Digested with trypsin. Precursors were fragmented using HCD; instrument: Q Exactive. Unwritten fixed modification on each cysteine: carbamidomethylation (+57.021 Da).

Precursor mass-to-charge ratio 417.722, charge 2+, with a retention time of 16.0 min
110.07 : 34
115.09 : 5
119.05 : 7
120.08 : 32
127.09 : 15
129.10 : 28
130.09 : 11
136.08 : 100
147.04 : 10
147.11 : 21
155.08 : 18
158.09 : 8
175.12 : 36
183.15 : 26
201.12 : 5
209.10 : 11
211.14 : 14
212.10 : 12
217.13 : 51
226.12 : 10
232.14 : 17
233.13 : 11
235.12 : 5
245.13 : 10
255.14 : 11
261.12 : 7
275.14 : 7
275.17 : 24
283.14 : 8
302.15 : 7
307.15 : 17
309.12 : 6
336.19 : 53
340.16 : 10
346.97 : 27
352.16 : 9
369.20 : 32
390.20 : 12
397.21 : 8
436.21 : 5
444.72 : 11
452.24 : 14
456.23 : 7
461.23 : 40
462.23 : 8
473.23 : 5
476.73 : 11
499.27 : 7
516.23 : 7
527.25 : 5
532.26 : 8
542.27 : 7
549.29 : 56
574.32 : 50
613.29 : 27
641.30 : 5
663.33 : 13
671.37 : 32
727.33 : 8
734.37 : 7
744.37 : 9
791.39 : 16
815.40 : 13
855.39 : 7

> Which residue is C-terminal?
K, lysine.

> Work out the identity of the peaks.
y1	147.11
y3	275.17
y4	390.20
y5	461.23
y6	574.32
y7	671.37
y7(2+)	336.19
b2	261.12
y1-H2O	129.10
y1-NH3	130.09
y2-NH3	201.12
a2	233.13
int. PLAD	397.21
imm. Y	136.08

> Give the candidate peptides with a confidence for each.
YPLADGAK - near certain

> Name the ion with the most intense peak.
Ion imm. Y is the peak at m/z 136.08: the immonium ion of tyrosine.

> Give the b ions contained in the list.
b2.